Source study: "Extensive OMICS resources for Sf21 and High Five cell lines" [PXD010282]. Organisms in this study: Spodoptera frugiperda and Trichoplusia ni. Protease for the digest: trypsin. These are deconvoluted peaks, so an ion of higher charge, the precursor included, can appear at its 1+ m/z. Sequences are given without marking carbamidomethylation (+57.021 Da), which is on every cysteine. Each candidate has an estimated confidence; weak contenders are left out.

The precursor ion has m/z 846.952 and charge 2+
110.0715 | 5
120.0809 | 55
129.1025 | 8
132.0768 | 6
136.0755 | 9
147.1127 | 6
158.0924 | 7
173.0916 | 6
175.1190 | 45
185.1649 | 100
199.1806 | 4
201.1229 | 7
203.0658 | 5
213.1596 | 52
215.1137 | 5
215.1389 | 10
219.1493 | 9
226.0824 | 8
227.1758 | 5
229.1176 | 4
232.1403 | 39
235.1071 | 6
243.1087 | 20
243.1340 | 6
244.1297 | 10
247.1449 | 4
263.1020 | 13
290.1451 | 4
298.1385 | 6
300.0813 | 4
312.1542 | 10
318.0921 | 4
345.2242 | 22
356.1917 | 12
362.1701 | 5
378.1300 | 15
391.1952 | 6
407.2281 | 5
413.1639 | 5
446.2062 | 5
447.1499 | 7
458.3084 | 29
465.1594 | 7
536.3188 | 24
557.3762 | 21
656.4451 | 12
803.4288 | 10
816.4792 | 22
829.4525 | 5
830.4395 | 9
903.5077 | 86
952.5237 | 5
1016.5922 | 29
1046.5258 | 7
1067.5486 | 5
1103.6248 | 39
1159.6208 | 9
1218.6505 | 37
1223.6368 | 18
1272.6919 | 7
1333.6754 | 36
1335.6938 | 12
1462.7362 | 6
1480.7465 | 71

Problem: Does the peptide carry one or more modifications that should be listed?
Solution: Modifications to report: none.

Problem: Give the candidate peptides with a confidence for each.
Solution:
1. IVFDDSLSCVVLLGR (confidence 0.99)

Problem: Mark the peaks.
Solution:
| m/z | ion |
|---|---|
| 175.12 | y1 |
| 232.14 | y2 |
| 345.22 | y3 |
| 458.31 | y4 |
| 557.38 | y5 |
| 656.45 | y6 |
| 816.48 | y7 |
| 903.51 | y8 |
| 1016.59 | y9 |
| 1103.62 | y10 |
| 1218.65 | y11 |
| 1333.68 | y12 |
| 1480.75 | y13 |
| 213.16 | b2 |
| 158.09 | y1-NH3 |
| 215.11 | y2-NH3 |
| 1462.74 | y13-H2O |
| 185.16 | a2 |
| 199.18 | internal-LL-CO |
| 201.12 | internal-SL |
| 203.07 | internal-DS |
| 219.15 | internal-VF-CO |
| 227.18 | internal-LL |
| 235.11 | internal-FD-CO |
| 247.14 | internal-VF |
| 263.10 | internal-FD |
| 300.08 | internal-DDS-H2O |
| 318.09 | internal-DDS |
| 362.17 | internal-VFD |
| 378.13 | internal-FDD |
| 446.21 | internal-SCVV |
| 465.16 | internal-FDDS |
| 120.08 | imm. F |

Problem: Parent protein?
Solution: RNA polymerase I-specific transcription initiation factor RRN3 isoform X1 (LOC118267322, A0A9R0D1P6, Spodoptera frugiperda), residues 69 to 83 (not unique: other genes encoding it, 2).